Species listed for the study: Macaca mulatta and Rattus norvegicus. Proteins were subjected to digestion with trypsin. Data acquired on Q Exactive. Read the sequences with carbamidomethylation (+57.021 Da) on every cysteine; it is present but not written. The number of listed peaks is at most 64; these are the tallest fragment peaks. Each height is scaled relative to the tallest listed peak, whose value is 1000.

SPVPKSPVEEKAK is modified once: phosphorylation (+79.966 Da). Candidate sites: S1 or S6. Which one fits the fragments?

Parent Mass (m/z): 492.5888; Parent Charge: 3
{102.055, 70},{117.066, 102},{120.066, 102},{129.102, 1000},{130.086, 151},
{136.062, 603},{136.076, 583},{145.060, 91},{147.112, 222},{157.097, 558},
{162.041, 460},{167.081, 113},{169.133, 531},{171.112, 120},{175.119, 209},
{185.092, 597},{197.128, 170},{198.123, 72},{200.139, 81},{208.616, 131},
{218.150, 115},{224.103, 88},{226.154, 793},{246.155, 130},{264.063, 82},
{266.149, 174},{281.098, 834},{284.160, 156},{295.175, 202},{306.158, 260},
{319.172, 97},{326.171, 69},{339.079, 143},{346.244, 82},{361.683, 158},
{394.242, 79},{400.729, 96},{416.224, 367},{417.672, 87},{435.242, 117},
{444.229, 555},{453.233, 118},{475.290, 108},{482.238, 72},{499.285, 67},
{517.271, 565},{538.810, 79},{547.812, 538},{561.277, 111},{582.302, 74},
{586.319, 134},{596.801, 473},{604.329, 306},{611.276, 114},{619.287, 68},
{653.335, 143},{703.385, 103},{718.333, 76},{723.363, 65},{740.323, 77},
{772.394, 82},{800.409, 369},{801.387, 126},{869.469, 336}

So it is S6: SPVPKS(+79.97)PVEEKAK. ion(s): b2 at 185.092, b3 at 284.160 and y10++ at 596.801 | fits: S6 | does not fit: S1.

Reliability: 99%
Fragment assignments: {"y1": 147.112, "y2": 218.150, "y3": 346.244, "y4": 475.290, "y5": 604.329, "y7++": 400.729, "y10++": 596.801, "b2": 185.092, "b3": 284.160, "y1-H2O": 129.102, "y1-NH3": 130.086, "y2-H2O": 200.139, "y5-H2O": 586.319, "y8-H3PO4": 869.469, "y8-H3PO4++": 435.242, "y9-H3PO4++": 499.285, "y10-H3PO4++": 547.812, "b2-H2O": 167.081, "b3-H2O": 266.149, "b5-H2O++": 246.155, "a2": 157.097, "internal-PVE": 326.171, "E immonium": 102.055}